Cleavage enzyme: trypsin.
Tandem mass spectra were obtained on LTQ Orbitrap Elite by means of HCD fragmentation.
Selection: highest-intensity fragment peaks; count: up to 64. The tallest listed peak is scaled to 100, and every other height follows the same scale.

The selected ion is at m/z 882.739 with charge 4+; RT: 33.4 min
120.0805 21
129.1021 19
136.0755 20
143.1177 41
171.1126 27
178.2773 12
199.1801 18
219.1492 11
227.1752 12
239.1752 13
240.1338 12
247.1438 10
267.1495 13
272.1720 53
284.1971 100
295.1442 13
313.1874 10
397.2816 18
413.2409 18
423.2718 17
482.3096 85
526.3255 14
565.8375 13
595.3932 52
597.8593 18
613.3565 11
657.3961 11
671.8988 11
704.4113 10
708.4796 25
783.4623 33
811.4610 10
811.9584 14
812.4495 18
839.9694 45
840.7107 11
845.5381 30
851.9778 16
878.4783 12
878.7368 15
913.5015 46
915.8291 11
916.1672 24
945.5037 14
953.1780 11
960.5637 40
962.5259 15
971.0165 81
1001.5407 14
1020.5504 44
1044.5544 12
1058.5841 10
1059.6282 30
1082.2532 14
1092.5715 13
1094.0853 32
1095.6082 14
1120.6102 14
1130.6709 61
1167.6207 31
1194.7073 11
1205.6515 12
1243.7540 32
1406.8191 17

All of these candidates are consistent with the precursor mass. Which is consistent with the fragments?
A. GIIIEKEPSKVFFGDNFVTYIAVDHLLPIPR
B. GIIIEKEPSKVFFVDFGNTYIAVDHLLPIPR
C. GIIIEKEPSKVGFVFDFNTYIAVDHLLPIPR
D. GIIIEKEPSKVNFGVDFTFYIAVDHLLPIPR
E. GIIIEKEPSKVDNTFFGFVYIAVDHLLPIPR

GIIIEKEPSKVFFVDFGNTYIAVDHLLPIPR (B). Ion types: b and y; matched: 26 for A, 31 for B, 25 for C, 24 for D and 24 for E.

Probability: 0.99
Assigned peaks: b3 284.20; y4 482.31; y17 2+ 971.02; y10 1130.67; y2 272.17; y5 595.39; y16 2+ 913.50; y15 2+ 839.97; y18 2+ 1020.55; a2 143.12; y8 960.56; b7 783.46; y11 1243.75; y19 2+ 1094.09; y20 2+ 1167.62; y7 845.54; y9 1059.63; b2 171.11; y6 708.48; y24 3+ iso1 916.17; imm. F 120.08; imm. Y 136.08; b11 2+ 597.86; b4 397.28; internal-II-CO 199.18; y7 2+ 423.27; y12 1406.82; b15 2+ 851.98; precursor-NH3 4+ iso1 878.74; b5 526.33; y14 2+ iso1 811.96; b17-NH3 2+ 945.50; y28 3+ 1082.25; y26 3+ 1001.54; internal-FF-CO 267.15; y10 2+ 565.84; internal-FF 295.14; precursor-NH3 4+ 878.48; internal-II 227.18; y27 3+ 1044.55; internal-VF-CO 219.15; y24 3+ 915.83; b11 1194.71; internal-PSK 313.19; internal-VF 247.14; y14 2+ 811.46